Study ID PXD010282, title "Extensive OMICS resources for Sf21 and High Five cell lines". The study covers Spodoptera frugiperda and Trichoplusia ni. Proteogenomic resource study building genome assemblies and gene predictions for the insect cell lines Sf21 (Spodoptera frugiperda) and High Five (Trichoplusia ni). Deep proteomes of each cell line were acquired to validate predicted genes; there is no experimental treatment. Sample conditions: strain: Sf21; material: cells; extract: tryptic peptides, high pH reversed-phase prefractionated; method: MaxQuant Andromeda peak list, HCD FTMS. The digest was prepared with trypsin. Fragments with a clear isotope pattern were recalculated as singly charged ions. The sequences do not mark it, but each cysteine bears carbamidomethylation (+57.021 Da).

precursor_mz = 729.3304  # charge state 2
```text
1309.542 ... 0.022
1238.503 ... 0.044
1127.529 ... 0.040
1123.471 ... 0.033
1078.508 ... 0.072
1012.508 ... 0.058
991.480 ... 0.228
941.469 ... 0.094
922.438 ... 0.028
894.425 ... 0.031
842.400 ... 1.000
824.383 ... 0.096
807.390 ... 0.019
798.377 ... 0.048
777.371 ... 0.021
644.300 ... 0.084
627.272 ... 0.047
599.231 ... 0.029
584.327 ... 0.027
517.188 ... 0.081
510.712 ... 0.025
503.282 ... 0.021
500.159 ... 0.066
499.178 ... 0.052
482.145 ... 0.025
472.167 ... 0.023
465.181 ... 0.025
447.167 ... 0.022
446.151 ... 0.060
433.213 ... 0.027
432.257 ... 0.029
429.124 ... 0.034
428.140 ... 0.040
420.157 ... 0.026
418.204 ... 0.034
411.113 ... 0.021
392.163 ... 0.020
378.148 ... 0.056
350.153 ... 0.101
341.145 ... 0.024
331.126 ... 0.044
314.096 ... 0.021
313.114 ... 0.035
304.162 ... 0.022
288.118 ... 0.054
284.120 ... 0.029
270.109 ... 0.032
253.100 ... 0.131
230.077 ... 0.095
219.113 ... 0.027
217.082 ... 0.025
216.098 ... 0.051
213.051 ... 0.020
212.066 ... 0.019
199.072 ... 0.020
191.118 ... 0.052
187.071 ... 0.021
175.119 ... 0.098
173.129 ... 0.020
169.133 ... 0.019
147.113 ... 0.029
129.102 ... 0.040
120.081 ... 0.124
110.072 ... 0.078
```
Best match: DNTDAVPTPENER
Conf.: 99%
Modifications: none
Formula: C58H92N18O26
Theoretical neutral mass: 1456.6430 Da
Cleavages seen: 9 of 12
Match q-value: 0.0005
Identified fragments:
175.119 → y1
304.162 → y2
418.204 → y3
644.300 → y5
842.400 → y7
941.469 → y8
1012.508 → y9
1127.529 → y10
230.077 → b2
331.126 → b3
446.151 → b4
517.188 → b5
627.272 → y5-17
824.383 → y7-18
212.066 → b2-18
213.051 → b2-17
313.114 → b3-18
314.096 → b3-17
428.140 → b4-18
429.124 → b4-17
499.178 → b5-18
500.159 → b5-17
599.231 → b6-17
187.071 → DA internal
199.072 → TD-18 internal
216.098 → NT internal
217.082 → TD internal
270.109 → TDA-18 internal
288.118 → TDA internal
341.145 → PEN internal